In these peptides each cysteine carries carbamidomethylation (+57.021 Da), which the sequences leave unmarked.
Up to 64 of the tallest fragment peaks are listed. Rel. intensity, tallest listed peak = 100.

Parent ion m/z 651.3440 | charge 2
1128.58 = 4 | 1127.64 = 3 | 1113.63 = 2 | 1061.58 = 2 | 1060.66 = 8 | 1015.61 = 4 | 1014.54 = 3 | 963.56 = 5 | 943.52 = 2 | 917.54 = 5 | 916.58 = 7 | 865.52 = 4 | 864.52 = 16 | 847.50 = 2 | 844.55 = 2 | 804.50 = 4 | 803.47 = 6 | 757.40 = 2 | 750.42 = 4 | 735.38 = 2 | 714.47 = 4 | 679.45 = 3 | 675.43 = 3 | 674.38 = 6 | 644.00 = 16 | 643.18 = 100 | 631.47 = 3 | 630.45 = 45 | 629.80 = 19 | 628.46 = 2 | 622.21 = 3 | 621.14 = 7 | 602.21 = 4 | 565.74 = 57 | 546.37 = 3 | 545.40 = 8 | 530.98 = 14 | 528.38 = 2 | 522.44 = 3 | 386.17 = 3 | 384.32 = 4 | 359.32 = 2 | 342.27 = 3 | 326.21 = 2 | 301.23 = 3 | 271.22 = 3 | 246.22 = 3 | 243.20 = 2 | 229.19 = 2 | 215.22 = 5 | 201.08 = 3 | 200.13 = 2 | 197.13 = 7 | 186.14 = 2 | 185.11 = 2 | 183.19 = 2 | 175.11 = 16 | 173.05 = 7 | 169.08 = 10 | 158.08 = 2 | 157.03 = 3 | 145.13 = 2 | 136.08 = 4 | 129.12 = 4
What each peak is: [(175.11, "y1"), (359.32, "y3"), (545.40, "y5"), (674.38, "y6"), (803.47, "y7"), (916.58, "y8"), (565.74, "y10++"), (173.05, "b1"), (386.17, "b3"), (628.46, "b5"), (757.40, "b6"), (943.52, "b8"), (1014.54, "b9"), (1127.64, "b10"), (271.22, "y2-NH3"), (342.27, "y3-NH3"), (145.13, "a1"), (643.18, "parent-NH3++"), (546.37, "y5 13C"), (675.43, "y6 13C"), (804.50, "y7 13C"), (917.54, "y8 13C")]
Best candidate: [Carbamyl]-EGRLEESVALR
Confidence in the match: favoured, 65%
Other candidates: none of these - outside chance, 35%

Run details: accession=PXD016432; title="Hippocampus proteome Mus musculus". The origin of the sample is Mus musculus. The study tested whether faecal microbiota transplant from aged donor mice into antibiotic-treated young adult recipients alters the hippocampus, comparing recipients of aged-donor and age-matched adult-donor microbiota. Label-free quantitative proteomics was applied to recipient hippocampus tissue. Proteolysis: trypsin. For these measurements the instrument was Orbitrap Fusion ETD and fragmentation was done by HCD. Fragment m/z values are accurate only to about 0.5.